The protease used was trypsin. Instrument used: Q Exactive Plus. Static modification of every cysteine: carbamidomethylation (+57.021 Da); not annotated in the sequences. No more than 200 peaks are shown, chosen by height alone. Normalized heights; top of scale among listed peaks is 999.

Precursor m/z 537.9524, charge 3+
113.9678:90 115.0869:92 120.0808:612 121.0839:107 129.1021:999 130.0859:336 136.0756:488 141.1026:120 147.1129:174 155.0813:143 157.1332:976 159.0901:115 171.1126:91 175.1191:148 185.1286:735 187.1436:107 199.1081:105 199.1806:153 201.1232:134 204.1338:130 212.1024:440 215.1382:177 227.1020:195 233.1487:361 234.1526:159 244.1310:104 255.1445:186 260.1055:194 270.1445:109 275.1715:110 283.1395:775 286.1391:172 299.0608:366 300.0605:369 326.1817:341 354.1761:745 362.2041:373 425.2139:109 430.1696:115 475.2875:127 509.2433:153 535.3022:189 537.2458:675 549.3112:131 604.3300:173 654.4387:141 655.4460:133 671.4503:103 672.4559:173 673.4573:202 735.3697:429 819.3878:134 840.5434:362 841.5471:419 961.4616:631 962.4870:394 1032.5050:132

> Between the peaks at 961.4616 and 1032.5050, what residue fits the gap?
It works out to 71.0434, which fits alanine (A) (residue mass 71.0371).

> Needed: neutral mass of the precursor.
1610.835 Da, from (m/z − 1.00728) × 3.

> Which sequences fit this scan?
AILPGGAAPEMELSQK
Assignment confidence: 0.99
Alternative assignments: -

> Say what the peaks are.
[(129.10, "y(1)-H2O"), (130.09, "y(1)-NH3"), (147.11, "y(1)"), (157.13, "a(2)"), (185.13, "b(2)"), (212.10, "PGG internal"), (275.17, "y(2)"), (283.14, "PGGA internal"), (354.18, "PGGAA internal"), (362.20, "y(3)"), (475.29, "y(4)"), (604.33, "y(5)"), (735.37, "y(6)"), (961.46, "y(8)"), (1032.51, "y(9)")]

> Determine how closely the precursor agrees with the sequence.
Computed m/z 537.9519, giving +1.0 ppm error.